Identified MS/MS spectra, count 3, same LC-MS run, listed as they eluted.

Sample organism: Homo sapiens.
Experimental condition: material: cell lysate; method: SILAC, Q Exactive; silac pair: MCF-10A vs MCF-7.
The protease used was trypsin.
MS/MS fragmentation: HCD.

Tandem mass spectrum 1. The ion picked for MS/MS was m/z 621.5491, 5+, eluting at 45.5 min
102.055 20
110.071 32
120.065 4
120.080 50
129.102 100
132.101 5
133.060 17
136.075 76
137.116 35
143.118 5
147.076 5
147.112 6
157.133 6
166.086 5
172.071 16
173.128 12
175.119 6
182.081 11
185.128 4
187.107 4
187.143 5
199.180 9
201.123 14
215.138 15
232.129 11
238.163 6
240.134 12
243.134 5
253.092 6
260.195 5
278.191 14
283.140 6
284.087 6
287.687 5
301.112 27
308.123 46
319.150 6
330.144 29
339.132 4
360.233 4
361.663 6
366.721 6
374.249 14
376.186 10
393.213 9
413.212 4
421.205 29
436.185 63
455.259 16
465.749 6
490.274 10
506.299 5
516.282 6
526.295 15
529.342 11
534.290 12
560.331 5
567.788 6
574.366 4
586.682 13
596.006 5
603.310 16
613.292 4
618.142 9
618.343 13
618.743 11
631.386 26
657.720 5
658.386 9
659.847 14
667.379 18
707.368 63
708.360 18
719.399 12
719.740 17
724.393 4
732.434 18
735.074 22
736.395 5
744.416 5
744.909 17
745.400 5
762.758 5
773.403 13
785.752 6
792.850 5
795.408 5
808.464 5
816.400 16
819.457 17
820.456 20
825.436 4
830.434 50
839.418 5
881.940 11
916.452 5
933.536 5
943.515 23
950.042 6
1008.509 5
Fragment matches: 175.119 y1 | 374.249 y3 | 574.366 y5 | 287.687 y5^2 | 631.386 y6 | 732.434 y7 | 366.721 y7^2 | 819.457 y8 | 567.788 y11^2 | 603.310 y12^2 | 659.847 y13^2 | 744.909 y15^2 | 667.379 b12^2 | 744.416 b14^2 | 808.464 b15^2 | 596.006 b17^3 | 719.399 b21^3 | 465.749 y9-18^2 | 736.395 y15-17^2 | 240.134 b2-18 | 658.386 b12-18^2 | 618.142 p-17^5 | 102.055 imm E | 110.071 imm H | 618.343 p-17^5 iso1 | 719.740 b21^3 iso1
Interpretation: KELSDIAHRIVAPGKGILAADESTGSIAKR
Est. probability: 0.90

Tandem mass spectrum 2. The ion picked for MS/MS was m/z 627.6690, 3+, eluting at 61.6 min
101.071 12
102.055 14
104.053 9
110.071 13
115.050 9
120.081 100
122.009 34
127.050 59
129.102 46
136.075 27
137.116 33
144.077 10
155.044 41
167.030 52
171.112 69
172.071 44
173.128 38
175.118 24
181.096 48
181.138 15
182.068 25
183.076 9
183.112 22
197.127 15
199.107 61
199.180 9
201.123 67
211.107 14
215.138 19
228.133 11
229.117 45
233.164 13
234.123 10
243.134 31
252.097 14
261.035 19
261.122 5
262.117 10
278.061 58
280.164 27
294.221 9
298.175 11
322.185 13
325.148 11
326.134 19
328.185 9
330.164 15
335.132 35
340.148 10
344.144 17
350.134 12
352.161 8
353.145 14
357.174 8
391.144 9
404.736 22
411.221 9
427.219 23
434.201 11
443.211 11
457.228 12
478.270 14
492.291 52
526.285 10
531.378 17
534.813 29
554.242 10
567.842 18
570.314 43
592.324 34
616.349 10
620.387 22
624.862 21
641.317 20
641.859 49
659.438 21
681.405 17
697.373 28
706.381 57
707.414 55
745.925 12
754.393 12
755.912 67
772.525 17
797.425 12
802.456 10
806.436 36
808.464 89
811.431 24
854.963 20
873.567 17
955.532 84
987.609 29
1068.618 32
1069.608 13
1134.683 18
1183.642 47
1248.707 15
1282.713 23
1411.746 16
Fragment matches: 175.118 y1 | 322.185 y2 | 492.291 y4 | 620.387 y5 | 707.414 y6 | 808.464 y7 | 404.736 y7^2 | 955.532 y8 | 478.270 y8^2 | 1068.618 y9 | 534.813 y9^2 | 1183.642 y10 | 592.324 y10^2 | 1282.713 y11 | 641.859 y11^2 | 1411.746 y12 | 706.381 y12^2 | 755.912 y13^2 | 806.436 y14^2 | 854.963 y15^2 | 570.314 y15^3 | 172.071 b2 | 697.373 y12-18^2 | 797.425 y14-18^2 | 155.044 b2-17 | 252.097 b3-17 | 352.161 b4-18 | 353.145 b4-17 | 144.077 a2 | 171.112 internal GL | 173.128 internal TV-28 | 181.096 internal PT-18 | 183.112 internal TV-18 | 199.107 internal PT | 201.123 internal TV | 211.107 internal VE-18 | 229.117 internal VE | 280.164 internal PTV-18 | 298.175 internal PTV | 326.134 internal EVD-18 | 328.185 internal VEV | 330.164 internal TVE | 344.144 internal EVD | 427.219 internal PTVE | 443.211 internal VEVD | 457.228 internal EVDL | 526.285 internal PTVEV | 102.055 imm E | 120.081 imm F
Interpretation: GNPTVEVDLFTSKGLFR selected as M+1
Est. probability: 0.90

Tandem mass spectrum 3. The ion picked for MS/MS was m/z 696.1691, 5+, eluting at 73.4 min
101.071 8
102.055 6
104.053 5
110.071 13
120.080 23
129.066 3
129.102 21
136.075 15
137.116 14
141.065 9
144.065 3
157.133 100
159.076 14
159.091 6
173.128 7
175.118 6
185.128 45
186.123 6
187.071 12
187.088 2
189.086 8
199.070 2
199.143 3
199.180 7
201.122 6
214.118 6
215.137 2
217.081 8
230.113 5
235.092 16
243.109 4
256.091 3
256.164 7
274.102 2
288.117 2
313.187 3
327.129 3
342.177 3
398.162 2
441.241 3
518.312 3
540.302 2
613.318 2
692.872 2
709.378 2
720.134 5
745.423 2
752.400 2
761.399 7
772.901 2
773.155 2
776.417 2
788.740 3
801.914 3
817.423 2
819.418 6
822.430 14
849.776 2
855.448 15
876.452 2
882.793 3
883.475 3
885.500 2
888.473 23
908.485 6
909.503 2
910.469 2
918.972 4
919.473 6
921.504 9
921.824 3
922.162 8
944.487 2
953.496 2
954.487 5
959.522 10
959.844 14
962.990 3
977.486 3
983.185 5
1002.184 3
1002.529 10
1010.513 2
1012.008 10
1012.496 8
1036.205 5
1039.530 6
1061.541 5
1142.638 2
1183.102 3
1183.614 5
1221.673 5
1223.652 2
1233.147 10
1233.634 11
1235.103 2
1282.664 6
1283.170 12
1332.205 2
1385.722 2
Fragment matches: 175.118 y1 | 518.312 y4 | 908.485 y7 | 1221.673 y10 | 692.872 y11^2 | 761.399 y12^2 | 918.972 y15^2 | 1012.008 y17^2 | 1061.541 y18^2 | 788.740 y21^3 | 1233.147 y22^2 | 822.430 y22^3 | 1282.664 y23^2 | 855.448 y23^3 | 1332.205 y24^2 | 888.473 y24^3 | 921.504 y25^3 | 959.522 y26^3 | 983.185 y27^3 | 1002.184 y28^3 | 185.128 b2 | 256.164 b3 | 910.469 y15-17^2 | 157.133 a2 | 101.071 internal GA-28 | 129.066 internal GA | 141.065 internal TG-18 | 159.076 internal TG | 173.128 internal VT-28 | 186.123 internal GK | 187.071 internal AD | 189.086 internal DT-28 | 199.070 internal DT-18 | 199.143 internal VV | 201.122 internal VT | 214.118 internal NV | 217.081 internal DT | 230.113 internal TGA | 243.109 internal GAN | 256.091 internal DTG-18 | 274.102 internal DTG | 288.117 internal ADT | 313.187 internal NVV | 342.177 internal GANV | 104.053 imm M | 110.071 imm H | 136.075 imm Y | 919.473 y15^2 iso1 | 1283.170 y23^2 iso1
Interpretation: AIADTGANVVVTGGKVADMALHYANKYNIMLVR selected as M+1
Est. probability: 0.90